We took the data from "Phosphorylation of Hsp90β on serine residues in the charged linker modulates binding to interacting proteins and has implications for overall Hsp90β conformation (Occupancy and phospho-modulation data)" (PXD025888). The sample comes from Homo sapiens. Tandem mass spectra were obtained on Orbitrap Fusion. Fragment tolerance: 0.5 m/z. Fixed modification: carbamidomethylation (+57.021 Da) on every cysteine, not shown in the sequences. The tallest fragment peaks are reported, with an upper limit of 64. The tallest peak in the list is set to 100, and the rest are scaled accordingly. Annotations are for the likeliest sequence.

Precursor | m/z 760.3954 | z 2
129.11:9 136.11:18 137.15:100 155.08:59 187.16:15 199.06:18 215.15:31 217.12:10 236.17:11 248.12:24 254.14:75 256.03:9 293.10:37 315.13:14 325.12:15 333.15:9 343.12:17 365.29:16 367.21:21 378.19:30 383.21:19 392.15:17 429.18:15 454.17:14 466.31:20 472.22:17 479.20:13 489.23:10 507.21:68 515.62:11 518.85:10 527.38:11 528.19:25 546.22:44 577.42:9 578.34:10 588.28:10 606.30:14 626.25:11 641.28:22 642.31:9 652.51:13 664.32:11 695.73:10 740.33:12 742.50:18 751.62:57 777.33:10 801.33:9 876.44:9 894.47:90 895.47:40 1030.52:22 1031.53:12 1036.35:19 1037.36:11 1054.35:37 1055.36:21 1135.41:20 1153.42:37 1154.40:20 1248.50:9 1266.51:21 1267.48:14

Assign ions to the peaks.
155.08,y1
254.14,y2
367.21,y3
466.31,y4
894.47,y8
1030.52,y9
652.51,y12++
217.12,b2
626.25,b6
1054.35,b10
1153.42,b11
1266.51,b12
137.15,y1-H2O
236.17,y2-H2O
876.44,y8-H2O
199.06,b2-H2O
256.03,b3-H2O
343.12,b4-H2O
1036.35,b10-H2O
1135.41,b11-H2O
1248.50,b12-H2O
333.15,a4
751.62,prec-H2O++
895.47,y8 isotope
1031.53,y9 isotope
1055.36,b10 isotope
1154.40,b11 isotope
1267.48,b12 isotope

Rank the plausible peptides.
1) ESGSEK(+8.01)PSEDVLVK(+8.01)	99%